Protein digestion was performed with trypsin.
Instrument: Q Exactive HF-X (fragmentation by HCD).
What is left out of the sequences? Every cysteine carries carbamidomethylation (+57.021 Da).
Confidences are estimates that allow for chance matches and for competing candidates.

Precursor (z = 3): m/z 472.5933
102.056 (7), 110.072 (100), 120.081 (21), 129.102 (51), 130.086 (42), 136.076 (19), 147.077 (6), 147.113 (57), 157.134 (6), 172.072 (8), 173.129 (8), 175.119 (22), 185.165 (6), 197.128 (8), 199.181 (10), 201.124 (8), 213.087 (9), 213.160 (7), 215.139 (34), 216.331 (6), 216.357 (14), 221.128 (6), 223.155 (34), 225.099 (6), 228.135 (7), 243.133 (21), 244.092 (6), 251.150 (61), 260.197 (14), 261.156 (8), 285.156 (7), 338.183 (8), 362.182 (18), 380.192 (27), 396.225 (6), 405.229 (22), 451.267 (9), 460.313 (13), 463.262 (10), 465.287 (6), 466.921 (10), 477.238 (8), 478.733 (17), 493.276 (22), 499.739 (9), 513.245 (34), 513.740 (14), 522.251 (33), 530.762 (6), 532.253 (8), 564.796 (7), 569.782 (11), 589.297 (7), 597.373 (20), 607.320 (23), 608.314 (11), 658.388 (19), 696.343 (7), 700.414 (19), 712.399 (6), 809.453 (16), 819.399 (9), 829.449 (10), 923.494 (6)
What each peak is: 147.113 = y1 +K, 260.197 = y2 +I, 460.313 = y4 +SI, 597.373 = y5 +H, 712.399 = y6 +D, 809.453 = y7 +P, 405.229 = y7(2+), 923.494 = y8 +N, 251.150 = b2 +HL, 380.192 = b3 +E, 493.276 = b4 +I, 607.320 = b5 +N, 819.399 = b7 +PD, 478.733 = b8(2+) +H, 522.251 = b9(2+) +S, 129.102 = y1-H2O, 130.086 = y1-NH3, 396.225 = y7-H2O(2+), 362.182 = b3-H2O, 513.245 = b9-H2O(2+), 513.740 = b9-NH3(2+), 569.782 = b10-H2O(2+), 223.155 = a2, 466.921 = parent-NH3(3+), 173.129 = SI-CO internal, 201.124 = SI internal, 213.087 = PD internal, 215.139 = LE-CO internal, 225.099 = HS internal, 228.135 = IN internal, 243.133 = LE internal, 338.183 = HSI internal, 451.267 = HSII internal, 102.056 = imm E, 110.072 = imm H
Peptide: HLEINPDHSIIK, 0.99
Chemical formula: C63H102N18O19 | Calculated mass: 1414.7569 Da | Precursor mass error: +0.9 ppm | Intensity explained: 73% | Backbone bonds with an ion: 10 of 11 | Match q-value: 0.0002 | Residues the ladder does not order: H1-L2